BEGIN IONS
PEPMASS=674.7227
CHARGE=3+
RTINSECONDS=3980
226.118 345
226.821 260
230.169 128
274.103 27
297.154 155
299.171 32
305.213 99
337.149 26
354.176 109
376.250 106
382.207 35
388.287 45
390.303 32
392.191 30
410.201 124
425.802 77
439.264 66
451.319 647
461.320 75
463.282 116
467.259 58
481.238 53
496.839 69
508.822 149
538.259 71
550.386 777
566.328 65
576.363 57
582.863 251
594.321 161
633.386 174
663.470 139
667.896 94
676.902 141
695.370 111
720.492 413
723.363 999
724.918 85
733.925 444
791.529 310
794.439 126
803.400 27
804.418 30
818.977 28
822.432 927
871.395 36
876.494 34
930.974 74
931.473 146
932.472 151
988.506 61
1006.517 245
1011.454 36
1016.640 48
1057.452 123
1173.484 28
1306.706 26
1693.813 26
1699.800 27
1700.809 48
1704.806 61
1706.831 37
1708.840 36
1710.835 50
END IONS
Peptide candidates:
1. [TMTpro]-ASMEVPSPQAGIVK[TMTpro] - 99%
PTMs: a TMTpro tag on the N-terminus and a TMTpro tag on K14
Formula: C77[13C]14H154N18[15N]4O26S
Monoisotopic mass: 2021.1476 Da
Precursor error: -0.7 ppm
Precursor neutral mass: 2021.146 Da
Order taken from the database: P6-S7, P8-Q9
Fragment matches:
226.118: int PQ
297.154: int PQA
305.213: intact tag
354.176: int PQAG
376.250: b1
410.201: int PSPQ
451.319: y1
463.282: b2
467.259: int PQAGI
481.238: int PSPQA
508.822: y7^2+
538.259: int PSPQAG
550.386: y2
566.328: a3
594.321: b3
663.470: y3
695.370: a4
720.492: y4
723.363: b4
791.529: y5
794.439: a5
804.418: b5-H2O
822.432: b5
988.506: b7-H2O
1006.517: b7
1016.640: y7

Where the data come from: Protease used: trypsin. Spectra were acquired on Orbitrap Fusion Lumos.